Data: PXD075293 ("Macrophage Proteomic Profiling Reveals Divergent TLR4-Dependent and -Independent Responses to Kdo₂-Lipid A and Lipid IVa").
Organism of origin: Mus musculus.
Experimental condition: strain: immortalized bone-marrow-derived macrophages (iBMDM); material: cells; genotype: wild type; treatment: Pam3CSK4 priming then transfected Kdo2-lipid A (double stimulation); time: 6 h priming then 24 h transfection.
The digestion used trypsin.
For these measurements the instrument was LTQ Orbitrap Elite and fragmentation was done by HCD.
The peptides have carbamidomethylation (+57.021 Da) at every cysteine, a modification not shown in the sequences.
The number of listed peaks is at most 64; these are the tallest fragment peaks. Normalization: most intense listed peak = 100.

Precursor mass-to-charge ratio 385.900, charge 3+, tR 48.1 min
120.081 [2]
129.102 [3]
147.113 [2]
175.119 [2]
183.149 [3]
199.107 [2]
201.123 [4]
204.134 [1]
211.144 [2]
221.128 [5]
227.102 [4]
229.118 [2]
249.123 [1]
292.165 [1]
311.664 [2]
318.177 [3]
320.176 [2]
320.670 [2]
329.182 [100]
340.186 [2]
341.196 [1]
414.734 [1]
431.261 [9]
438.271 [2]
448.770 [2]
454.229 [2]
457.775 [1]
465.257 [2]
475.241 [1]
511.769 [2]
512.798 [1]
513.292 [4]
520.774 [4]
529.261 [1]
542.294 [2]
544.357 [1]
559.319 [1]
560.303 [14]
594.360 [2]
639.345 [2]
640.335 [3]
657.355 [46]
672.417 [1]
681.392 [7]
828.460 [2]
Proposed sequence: LQELQQLKR (confidence 85%)
Calculated monoisotopic mass: 1154.6772 Da
Matched intensity: 5%
Cleavages seen: 4 of 8
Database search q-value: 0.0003
Protein's organism: Mus musculus
Observed mass: 1154.678 Da
Order not shown by the fragments: L1-Q2, E3-L4, Q6-K8
Fragment assignments: 175.12 (y1), 448.77 (y7-H2O²⁺), 457.78 (y7²⁺), 512.80 (y8-H2O²⁺), 513.29 (y8-NH3²⁺), 544.36 (y4), 672.42 (y5)
Probable second peptide in the scan: VETFSGVYKK, 3+, precursor 386.54. Ions: 147.11 (y1), 229.12 (b2), 438.27 (y3), 594.36 (y5), 681.39 (y6), 828.46 (y7)